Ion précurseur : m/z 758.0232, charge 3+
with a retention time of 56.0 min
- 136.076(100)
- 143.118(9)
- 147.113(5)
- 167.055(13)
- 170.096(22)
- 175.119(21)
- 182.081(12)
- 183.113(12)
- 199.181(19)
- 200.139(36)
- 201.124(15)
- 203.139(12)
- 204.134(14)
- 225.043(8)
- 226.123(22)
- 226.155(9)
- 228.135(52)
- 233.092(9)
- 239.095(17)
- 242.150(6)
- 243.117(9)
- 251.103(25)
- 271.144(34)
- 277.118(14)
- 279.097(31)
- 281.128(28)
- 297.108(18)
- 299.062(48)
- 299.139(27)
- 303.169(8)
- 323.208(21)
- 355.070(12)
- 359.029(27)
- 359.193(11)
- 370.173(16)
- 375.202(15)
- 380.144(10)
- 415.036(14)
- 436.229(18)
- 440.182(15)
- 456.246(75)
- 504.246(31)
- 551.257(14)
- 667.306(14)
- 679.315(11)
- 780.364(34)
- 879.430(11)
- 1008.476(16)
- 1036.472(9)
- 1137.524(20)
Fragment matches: immonium Y (136.08), y1 (175.12), a2 (200.14), b2 (228.14), internal PSNA (370.17), b3 (375.20), y3 (436.23), internal FEY (440.18), b4 (504.25), y4 (551.26), b5 (667.31), y5 (679.32), y6 (780.36), y7 (879.43), y8 (1008.48), b9 (1036.47), y9 (1137.52)
Likeliest peptide: [Carbamidomethyl]-VAFEYPSNAVEEVTQDNFR - 75%

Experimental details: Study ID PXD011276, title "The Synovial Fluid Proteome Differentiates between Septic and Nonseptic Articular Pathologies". Organism of origin: Equus caballus. Recorded for this sample: material: synovial fluid; health: healthy; collection: post mortem, abattoir; extract: ProteoMiner low-abundance protein enrichment, on-bead tryptic digest. Protease used: trypsin. These spectra were measured on Q Exactive.